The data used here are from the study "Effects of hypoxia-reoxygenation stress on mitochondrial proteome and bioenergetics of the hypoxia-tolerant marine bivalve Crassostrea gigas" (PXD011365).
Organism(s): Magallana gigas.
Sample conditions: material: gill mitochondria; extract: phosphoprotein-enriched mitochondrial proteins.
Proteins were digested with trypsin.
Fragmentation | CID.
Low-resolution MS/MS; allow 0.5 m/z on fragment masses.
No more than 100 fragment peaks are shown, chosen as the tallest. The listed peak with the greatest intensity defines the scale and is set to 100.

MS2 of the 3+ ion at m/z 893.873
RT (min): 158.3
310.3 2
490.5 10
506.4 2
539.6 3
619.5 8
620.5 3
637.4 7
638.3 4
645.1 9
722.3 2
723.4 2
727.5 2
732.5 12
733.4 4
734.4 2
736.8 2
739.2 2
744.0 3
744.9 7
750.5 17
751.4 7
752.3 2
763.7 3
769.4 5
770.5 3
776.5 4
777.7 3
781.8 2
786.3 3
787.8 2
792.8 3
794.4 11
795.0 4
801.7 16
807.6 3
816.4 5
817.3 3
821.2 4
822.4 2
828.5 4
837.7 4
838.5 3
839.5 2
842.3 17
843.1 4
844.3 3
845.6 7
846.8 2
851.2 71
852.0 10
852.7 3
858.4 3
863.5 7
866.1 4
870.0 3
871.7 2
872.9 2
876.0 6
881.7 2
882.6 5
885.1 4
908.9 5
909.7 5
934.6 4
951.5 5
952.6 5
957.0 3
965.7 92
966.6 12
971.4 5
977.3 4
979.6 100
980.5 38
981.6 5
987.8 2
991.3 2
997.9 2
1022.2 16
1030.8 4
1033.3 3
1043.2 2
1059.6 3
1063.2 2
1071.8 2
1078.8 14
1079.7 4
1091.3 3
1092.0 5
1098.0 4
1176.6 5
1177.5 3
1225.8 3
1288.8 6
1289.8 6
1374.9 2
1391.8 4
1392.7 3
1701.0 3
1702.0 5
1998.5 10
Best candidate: ITLPVLLLNANNDPLVPLPLLEIGK (good, 90%)
Chemical formula: C126H215N29O34; Calculated monoisotopic mass: 2678.5986 Da; Bonds covered: 11 of 24; Measured neutral mass: 2678.597 Da; Residues the ladder does not order: I1-L3, P4-L6, N9-A10, N11-D13, P19-K25
Explained peaks: y9++ (490.5), b5-H2O (506.4), b6-H2O (619.5), b6-H2O M+1 (620.5), b6 (637.4), y12++ (645.1), b7-H2O (732.5), b7-H2O M+1 (733.4), b14++ (744.9), b7 (750.5), y7 (769.4), y7 M+1 (770.5), b15++ (801.7), y15++ (816.4), b16-H2O++ (842.3), b8-H2O (845.6), b16++ (851.2), b8 (863.5), y8 (882.6), y17++ (908.9), y18++ (965.7), y9 (979.6), y9 M+1 (980.5), y19++ (1022.2), y20++ or y10 (1078.8), y22++ (1176.6), y12 (1288.8), y12 M+1 (1289.8), b13 (1391.8), b13 M+1 (1392.7), b16 (1701.0)